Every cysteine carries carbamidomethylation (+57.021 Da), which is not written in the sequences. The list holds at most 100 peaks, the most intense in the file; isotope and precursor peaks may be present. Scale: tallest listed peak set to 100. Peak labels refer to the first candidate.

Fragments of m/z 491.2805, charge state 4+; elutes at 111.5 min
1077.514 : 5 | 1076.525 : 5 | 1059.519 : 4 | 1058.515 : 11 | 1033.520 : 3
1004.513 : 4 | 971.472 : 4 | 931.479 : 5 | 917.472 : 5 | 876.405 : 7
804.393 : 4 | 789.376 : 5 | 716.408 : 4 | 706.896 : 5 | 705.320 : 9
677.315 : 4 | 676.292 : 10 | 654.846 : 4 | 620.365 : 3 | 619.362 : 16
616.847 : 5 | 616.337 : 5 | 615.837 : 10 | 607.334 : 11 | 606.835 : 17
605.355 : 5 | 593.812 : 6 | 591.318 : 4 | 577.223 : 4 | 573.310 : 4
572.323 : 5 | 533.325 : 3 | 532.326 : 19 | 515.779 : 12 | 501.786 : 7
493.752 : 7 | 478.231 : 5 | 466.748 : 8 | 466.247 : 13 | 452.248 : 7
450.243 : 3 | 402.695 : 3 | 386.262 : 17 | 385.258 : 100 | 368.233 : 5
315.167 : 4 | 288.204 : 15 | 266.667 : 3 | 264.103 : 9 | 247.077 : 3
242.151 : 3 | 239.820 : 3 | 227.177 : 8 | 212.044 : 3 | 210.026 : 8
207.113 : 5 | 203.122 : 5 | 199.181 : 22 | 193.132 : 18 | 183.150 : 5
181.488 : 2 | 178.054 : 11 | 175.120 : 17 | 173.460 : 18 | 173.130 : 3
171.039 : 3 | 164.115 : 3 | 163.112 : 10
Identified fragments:
m/z 385.258: y(3)+
m/z 199.181: a(2)+
m/z 532.326: y(4)+
m/z 193.132: y(3)++
m/z 386.262: y(3)+ M+1
m/z 606.835: b(10)-H2O++
m/z 175.120: y(1)+
m/z 619.362: y(5)+
m/z 288.204: y(2)+
m/z 466.247: b(7)++
m/z 515.779: b(8)++
m/z 607.334: b(10)-H2O++ M+1
m/z 615.837: b(10)++
m/z 227.177: b(2)+
m/z 466.748: b(7)++ M+1
m/z 368.233: y(3)-NH3+
m/z 931.479: b(7)+
m/z 616.337: b(10)++ M+1
m/z 706.896: b(12)-H2O++
m/z 572.323: b(9)++
m/z 620.365: y(5)+ M+1
m/z 266.667: y(4)++
m/z 533.325: y(4)+ M+1
Likeliest peptide: IIK(cr)PCNHVLSLSFPIR, likely

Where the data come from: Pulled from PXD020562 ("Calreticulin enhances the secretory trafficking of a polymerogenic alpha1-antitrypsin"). The material is from Homo sapiens. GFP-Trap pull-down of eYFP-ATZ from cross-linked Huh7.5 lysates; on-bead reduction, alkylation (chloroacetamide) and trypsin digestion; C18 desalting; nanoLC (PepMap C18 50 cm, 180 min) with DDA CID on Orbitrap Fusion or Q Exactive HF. Sample details: strain: Huh7.5; material: hepatoma cells; treatment: transfected with eYFP-ATZ; extract: GFP-Trap pull-down of eYFP-ATZ. Peptides were generated by digestion with trypsin. Peptide fragmentation: HCD.